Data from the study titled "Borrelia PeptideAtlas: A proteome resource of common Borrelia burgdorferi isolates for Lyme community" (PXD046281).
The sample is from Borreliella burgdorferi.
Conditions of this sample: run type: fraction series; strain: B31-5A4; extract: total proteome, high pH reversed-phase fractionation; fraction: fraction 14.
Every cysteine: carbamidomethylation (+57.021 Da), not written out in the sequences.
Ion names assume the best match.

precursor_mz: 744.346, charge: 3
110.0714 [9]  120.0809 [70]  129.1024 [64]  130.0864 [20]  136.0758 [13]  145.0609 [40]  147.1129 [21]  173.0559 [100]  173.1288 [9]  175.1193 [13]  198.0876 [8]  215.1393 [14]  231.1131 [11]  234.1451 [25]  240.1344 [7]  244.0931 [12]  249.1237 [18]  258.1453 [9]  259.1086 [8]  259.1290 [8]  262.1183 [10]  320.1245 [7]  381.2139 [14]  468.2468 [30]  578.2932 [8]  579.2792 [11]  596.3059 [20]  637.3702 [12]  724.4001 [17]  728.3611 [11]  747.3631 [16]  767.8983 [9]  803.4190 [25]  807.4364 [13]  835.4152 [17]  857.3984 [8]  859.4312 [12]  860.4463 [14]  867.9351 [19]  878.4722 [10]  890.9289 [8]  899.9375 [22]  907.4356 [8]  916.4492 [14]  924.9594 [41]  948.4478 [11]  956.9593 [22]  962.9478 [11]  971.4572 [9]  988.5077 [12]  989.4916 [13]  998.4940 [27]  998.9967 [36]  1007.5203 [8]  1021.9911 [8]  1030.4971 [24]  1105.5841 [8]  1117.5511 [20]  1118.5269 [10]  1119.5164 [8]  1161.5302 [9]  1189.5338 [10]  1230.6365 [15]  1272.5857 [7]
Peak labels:
- immonium F, 120.0809
- y(1)-H2O, 129.1024
- y(1)-NH3, 130.0864
- y(1), 147.1129
- y(2), 234.1451
- y(3), 381.2139
- y(4), 468.2468
- y(5)-H2O, 578.2932
- y(5)-NH3, 579.2792
- y(5), 596.3059
- y(6), 724.4001
- y(14)-CH4SO^2, 803.4190
- y(7)-CH4SO, 807.4364
- y(14)^2, 835.4152
- y(15)-CH4SO^2, 867.9351
- y(8)-CH4SO, 878.4722
- y(15)-H2O^2, 890.9289
- y(15)^2, 899.9375
- y(16)-CH4SO^2, 924.9594
- y(16)-NH3^2, 948.4478
- y(16)^2, 956.9593
- y(17)-CH4SO^2, 998.4940
- y(17)-CH4SO^2 M+1, 998.9967
- y(9)-CH4SO, 1007.5203
- y(17)^2, 1030.4971
Likeliest peptide: [Acetyl]-EFNEAERLEEAM[Oxidation]KQSFSK
Reliability: almost certain
Calculated monoisotopic mass: 2230.0212 Da
Bond coverage: 10 of 17
Observed mass: 2230.016 Da